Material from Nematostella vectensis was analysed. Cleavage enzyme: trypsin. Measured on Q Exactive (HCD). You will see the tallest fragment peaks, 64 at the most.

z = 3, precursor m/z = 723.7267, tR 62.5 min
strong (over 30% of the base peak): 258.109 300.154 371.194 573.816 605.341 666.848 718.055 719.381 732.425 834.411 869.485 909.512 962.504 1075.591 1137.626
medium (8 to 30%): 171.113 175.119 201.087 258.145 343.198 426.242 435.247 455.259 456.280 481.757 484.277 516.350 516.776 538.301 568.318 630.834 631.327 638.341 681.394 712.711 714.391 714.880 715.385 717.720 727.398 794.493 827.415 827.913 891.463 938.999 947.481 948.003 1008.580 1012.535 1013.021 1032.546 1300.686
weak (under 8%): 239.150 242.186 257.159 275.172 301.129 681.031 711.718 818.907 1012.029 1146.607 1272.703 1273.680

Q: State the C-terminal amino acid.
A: K, that is, lysine.

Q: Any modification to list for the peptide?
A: No modifications to list.

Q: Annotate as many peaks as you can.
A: 275.17 (y2 +QK) | 516.35 (y4 +KL) | 732.43 (y6 +TD) | 869.49 (y7 +H) | 435.25 (y7^2) | 1032.55 (y8 +Y) | 516.78 (y8^2) | 630.83 (y10^2 +VE) | 568.32 (b5) | 681.39 (b6 +L) | 794.49 (b7 +L) | 909.51 (b8 +D) | 455.26 (b8^2) | 1008.58 (b9 +V) | 1137.63 (b10 +E) | 1300.69 (b11 +Y) | 719.38 (b12^2 +H) | 827.42 (b14^2 +TD) | 891.46 (b15^2 +K) | 948.00 (b16^2 +L) | 1012.03 (b17^2 +Q) | 257.16 (y2-H2O) | 258.15 (y2-NH3) | 426.24 (y7-H2O^2) | 818.91 (b14-NH3^2) | 939.00 (b16-H2O^2) | 717.72 (prec-H2O^3) | 718.06 (prec-NH3^3) | 242.19 (int. KL) | 301.13 (int. YH) | 827.91 (b14^2+i)

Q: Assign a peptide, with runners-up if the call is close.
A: NTRPVLLDVEYHTDKLQK
ID confidence: 0.99

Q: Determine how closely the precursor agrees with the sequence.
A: By calculation the m/z is 723.7269, which means an error of -0.3 ppm.

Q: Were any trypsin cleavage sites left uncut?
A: 1 missed, following K15.

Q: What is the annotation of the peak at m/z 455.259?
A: m/z 455.259 is assigned as b8^2, that is, the first 8 residues (NTRPVLLD), charge 2+.